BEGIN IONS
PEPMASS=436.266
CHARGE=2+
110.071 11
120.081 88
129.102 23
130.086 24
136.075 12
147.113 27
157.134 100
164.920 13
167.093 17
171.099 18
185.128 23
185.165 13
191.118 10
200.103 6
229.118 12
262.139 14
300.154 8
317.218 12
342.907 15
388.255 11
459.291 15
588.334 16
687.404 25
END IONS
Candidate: unidentified

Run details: The sample is from Rattus norvegicus. Peptides were produced with trypsin as the protease.